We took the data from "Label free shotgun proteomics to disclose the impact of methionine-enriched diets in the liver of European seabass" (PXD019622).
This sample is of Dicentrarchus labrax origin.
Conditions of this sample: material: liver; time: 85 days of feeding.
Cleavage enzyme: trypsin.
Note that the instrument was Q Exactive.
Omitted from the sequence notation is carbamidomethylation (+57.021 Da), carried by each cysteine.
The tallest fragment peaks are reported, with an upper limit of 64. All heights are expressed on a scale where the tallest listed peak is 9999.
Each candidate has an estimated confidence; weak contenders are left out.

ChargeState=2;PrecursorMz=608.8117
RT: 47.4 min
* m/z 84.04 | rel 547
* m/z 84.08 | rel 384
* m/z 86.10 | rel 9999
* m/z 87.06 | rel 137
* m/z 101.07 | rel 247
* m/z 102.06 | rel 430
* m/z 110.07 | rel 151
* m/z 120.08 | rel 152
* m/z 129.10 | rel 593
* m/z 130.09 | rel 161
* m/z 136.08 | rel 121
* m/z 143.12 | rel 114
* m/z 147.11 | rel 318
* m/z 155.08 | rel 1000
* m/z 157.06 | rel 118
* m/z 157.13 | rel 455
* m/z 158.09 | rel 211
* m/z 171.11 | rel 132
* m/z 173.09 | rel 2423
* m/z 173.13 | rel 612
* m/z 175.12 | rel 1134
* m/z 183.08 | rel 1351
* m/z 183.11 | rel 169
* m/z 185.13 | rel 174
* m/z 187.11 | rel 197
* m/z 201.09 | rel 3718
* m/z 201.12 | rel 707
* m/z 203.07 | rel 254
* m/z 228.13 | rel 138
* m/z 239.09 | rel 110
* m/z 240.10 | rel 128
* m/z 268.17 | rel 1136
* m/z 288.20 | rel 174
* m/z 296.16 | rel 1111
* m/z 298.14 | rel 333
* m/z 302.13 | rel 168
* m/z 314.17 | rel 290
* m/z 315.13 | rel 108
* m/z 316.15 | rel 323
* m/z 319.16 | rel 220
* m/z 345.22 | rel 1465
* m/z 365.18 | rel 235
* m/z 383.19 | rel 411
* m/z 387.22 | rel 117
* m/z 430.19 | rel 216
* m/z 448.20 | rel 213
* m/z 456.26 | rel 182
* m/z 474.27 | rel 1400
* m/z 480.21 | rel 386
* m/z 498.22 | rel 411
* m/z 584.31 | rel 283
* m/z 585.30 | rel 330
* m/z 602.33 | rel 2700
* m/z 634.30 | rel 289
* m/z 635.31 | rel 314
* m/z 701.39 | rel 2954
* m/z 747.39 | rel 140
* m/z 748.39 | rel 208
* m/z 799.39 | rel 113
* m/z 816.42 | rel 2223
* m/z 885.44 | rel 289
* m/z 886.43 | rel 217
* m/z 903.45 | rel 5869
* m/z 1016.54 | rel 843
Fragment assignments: 175.12 = y1, 288.20 = y2, 345.22 = y3, 474.27 = y4, 602.33 = y5, 701.39 = y6, 816.42 = y7, 903.45 = y8, 1016.54 = y9, 201.09 = b2, 314.17 = b3, 158.09 = y1-17, 456.26 = y4-18, 584.31 = y5-18, 585.30 = y5-17, 799.39 = y7-17, 885.44 = y8-18, 183.08 = b2-18, 296.16 = b3-18, 383.19 = b4-18, 498.22 = b5-18, 102.06 = a1, 173.09 = a2, 143.12 = internal-GI-28, 157.13 = internal-AI-28, 171.11 = internal-GI, 173.13 = internal-IS-28, 183.11 = internal-IS-18, 185.13 = internal-AI, 201.12 = internal-IS, 203.07 = internal-SD, 228.13 = internal-VQ, 298.14 = internal-ISD-18, 302.13 = internal-SDV, 315.13 = internal-QEG, 316.15 = internal-ISD, 430.19 = internal-SDVQ, 84.04 = immonium E-18, 86.10 = immonium L/I, 101.07 = immonium Q
Best hit: EAISDVQEGIR [99%]
Modified residues: none
Molecular formula: C50H85N15O20
Monoisotopic mass: 1215.6095 Da
Precursor mass error: -0.6 ppm
Share of listed intensity explained: 86%
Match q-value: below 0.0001
From protein: Adenylate kinase 2, mitochondrial (AK2, A0A8C4GWE1)
Species: Dicentrarchus labrax
Order not fixed by the main ion series: E1-A2